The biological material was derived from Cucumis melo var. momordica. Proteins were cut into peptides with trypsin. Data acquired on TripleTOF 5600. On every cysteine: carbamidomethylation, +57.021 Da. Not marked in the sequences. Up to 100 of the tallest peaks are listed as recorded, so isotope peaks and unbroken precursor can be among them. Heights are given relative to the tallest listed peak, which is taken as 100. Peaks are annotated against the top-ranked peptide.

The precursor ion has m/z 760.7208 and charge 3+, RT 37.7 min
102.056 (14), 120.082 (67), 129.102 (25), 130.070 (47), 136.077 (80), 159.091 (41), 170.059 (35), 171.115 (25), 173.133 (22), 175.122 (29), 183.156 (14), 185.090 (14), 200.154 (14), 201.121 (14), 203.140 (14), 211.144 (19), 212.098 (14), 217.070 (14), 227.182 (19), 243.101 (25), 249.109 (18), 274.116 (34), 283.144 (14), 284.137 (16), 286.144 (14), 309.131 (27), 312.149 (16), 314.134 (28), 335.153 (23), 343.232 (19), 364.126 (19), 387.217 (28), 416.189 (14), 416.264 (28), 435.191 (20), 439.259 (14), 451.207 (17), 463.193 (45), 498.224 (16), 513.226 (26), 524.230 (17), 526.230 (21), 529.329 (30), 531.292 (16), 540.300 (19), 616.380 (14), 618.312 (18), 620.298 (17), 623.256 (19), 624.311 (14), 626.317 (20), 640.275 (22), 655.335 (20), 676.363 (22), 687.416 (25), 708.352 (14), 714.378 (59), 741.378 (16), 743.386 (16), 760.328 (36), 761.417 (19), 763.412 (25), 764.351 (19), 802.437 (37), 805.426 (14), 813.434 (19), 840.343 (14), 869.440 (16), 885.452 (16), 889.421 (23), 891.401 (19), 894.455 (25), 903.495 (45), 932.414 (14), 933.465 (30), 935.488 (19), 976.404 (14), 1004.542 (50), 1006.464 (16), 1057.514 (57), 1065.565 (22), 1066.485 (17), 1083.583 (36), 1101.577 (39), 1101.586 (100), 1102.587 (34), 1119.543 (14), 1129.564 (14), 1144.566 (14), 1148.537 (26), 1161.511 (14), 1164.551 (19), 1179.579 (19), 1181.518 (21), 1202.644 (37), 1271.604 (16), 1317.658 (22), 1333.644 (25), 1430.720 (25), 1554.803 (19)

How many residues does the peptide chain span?
Its length is 21 residues.

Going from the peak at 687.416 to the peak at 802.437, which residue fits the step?
The two peaks differ by 115.021; this matches aspartate (D), residue mass 115.027.

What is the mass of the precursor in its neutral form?
(m/z − 1.00728) × 3 = 2279.141 Da.

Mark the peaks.
175.12  y1
416.26  y3
616.38  y5
687.42  y6
802.44  y7
903.50  y8
1004.54  y9
1101.59  y10
1202.64  y11
1317.66  y12
526.23  b5
640.28  b6
1179.58  b11
1083.58  y10-H2O
763.41  y14-H2O 2+
869.44  y16-NH3 2+
274.12  b3-H2O
623.26  b6-NH3
314.13  internal DTP
439.26  internal PILD
120.08  imm. F
136.08  imm. Y
1102.59  y10 M+1

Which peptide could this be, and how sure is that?
GSFYANPILDTPTTDASLIQR (99%)

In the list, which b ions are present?
b5, b6 and b11.

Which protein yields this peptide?
Oxoglutarate/iron-dependent dioxygenase (E5676_scaffold332G00120, A0A5D3CFM7), residues 106 to 126.

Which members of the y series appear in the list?
y1, y3, y5, y6, y7, y8, y9, y10, y11 and y12.